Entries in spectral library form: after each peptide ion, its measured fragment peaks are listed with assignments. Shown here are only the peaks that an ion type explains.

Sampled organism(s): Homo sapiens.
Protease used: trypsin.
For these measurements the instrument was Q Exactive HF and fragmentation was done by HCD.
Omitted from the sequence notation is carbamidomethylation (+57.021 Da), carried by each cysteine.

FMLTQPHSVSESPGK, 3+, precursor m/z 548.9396
m/z:251.121 h:100 annotation:a2
m/z:120.081 h:90 annotation:imm F
m/z:1024.506 h:71 annotation:y10
m/z:301.187 h:50 annotation:y3
m/z:512.757 h:31 annotation:y10++
m/z:790.394 h:31 annotation:y8
m/z:279.116 h:25 annotation:b2
m/z:235.119 h:24 annotation:PH internal
m/z:388.219 h:17 annotation:y4
m/z:464.230 h:16 annotation:y9++
m/z:604.293 h:15 annotation:y6
m/z:568.276 h:14 annotation:y11-NH3++
m/z:927.453 h:14 annotation:y9
m/z:217.137 h:13 annotation:ML-CO internal
m/z:230.114 h:13 annotation:TQ internal
m/z:683.852 h:13 annotation:y13++
m/z:147.113 h:12 annotation:y1
m/z:197.129 h:12 annotation:LT-H2O internal
m/z:129.102 h:12 annotation:y1-H2O
m/z:503.751 h:10 annotation:y10-H2O++
m/z:567.780 h:9 annotation:y11-H2O++
m/z:703.362 h:9 annotation:y7
m/z:245.132 h:8 annotation:ML internal
m/z:1006.492 h:8 annotation:y10-H2O
m/z:627.307 h:7 annotation:y12++
m/z:207.125 h:7 annotation:PH-CO internal
m/z:130.086 h:7 annotation:y1-NH3
m/z:204.137 h:6 annotation:y2
m/z:772.378 h:6 annotation:y8-H2O
m/z:215.139 h:6 annotation:LT internal
m/z:283.176 h:6 annotation:y3-H2O
m/z:187.144 h:5 annotation:LT-CO internal
m/z:637.292 h:5 annotation:PHSVSE internal
m/z:455.226 h:4 annotation:y9-H2O++
m/z:749.370 h:4 annotation:y14++
m/z:212.103 h:4 annotation:TQ-H2O internal
m/z:674.845 h:4 annotation:y13-H2O++
m/z:186.124 h:4 annotation:y2-H2O
m/z:1135.531 h:3 annotation:y11-NH3
m/z:322.152 h:3 annotation:PHS internal
m/z:226.119 h:3 annotation:QP internal
Estimated probability: 99%

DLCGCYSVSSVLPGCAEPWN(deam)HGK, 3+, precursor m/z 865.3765
m/z:201.123 h:100 annotation:a2
m/z:1253.537 h:99 annotation:y11
m/z:739.352 h:82 annotation:y6
m/z:133.043 h:65 annotation:imm C(cam)
m/z:341.193 h:55 annotation:y3
m/z:515.192 h:43 annotation:PGCAE internal
m/z:627.272 h:36 annotation:y11++
m/z:456.220 h:29 annotation:y4
m/z:229.118 h:29 annotation:b2
m/z:1235.526 h:26 annotation:y11-H2O
m/z:389.146 h:22 annotation:b3
m/z:204.134 h:21 annotation:y2
m/z:315.111 h:19 annotation:PGC internal
m/z:378.089 h:18 annotation:CGC internal
m/z:256.128 h:17 annotation:SVS-H2O internal
m/z:218.059 h:15 annotation:CG internal
m/z:386.149 h:15 annotation:PGCA internal
m/z:1366.624 h:14 annotation:y12
m/z:1156.480 h:14 annotation:y10
m/z:274.142 h:12 annotation:SVS internal
m/z:536.225 h:11 annotation:PWN(deam)H internal
m/z:136.076 h:11 annotation:imm Y
m/z:939.434 h:11 annotation:y8
m/z:850.385 h:9 annotation:y7-H2O
m/z:438.207 h:9 annotation:y4-H2O
m/z:155.082 h:9 annotation:PG internal
m/z:868.393 h:9 annotation:y7
m/z:187.108 h:8 annotation:y2-NH3
m/z:838.283 h:8 annotation:b7-H2O
m/z:683.816 h:7 annotation:y12++
m/z:856.299 h:7 annotation:b7
m/z:937.348 h:7 annotation:b8-H2O
m/z:129.102 h:7 annotation:y1-H2O
m/z:606.195 h:6 annotation:b5
m/z:955.364 h:6 annotation:b8
m/z:642.303 h:6 annotation:y5
m/z:195.088 h:6 annotation:HG internal
m/z:1099.463 h:6 annotation:y9
m/z:323.181 h:6 annotation:y3-H2O
m/z:298.140 h:6 annotation:AEP internal
m/z:769.264 h:6 annotation:b6
Estimated probability: 99%